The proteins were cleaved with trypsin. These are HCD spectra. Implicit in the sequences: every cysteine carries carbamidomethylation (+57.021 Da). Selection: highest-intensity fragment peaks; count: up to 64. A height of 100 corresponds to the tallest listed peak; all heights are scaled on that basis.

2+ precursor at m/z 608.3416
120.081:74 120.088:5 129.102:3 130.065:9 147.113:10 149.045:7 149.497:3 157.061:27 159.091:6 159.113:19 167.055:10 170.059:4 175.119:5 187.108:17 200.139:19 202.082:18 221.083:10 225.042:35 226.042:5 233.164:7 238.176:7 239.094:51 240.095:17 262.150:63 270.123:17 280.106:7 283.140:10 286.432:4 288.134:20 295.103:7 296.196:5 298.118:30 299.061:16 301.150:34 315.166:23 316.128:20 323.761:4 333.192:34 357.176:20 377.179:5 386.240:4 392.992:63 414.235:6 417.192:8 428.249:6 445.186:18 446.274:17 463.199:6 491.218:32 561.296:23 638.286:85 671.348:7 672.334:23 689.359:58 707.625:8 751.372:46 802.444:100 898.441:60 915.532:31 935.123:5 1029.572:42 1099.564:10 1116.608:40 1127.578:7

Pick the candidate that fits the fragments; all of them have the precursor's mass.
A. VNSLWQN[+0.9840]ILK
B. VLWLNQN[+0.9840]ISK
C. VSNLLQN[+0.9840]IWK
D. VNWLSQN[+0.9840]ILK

Choice C, VSNLLQN[+0.9840]IWK. Matching b and y ions: 6 for A, 2 for B, 12 for C and 2 for D.

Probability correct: 98%
Explained peaks: 129.102 [y1-H2O] | 147.113 [y1] | 159.091 [imm(W)] | 159.113 [a2] | 187.108 [b2] | 283.140 [b3-H2O] | 301.150 [b3] | 315.166 [int SNL] | 333.192 [y2] | 357.176 [int LQN[+0.9840]] | 386.240 [a4] | 414.235 [b4] | 428.249 [int SNLL] | 446.274 [y3] | 561.296 [y4] | 672.334 [y5-NH3] | 689.359 [y5] | 802.444 [y6] | 915.532 [y7] | 1029.572 [y8] | 1099.564 [y9-NH3] | 1116.608 [y9]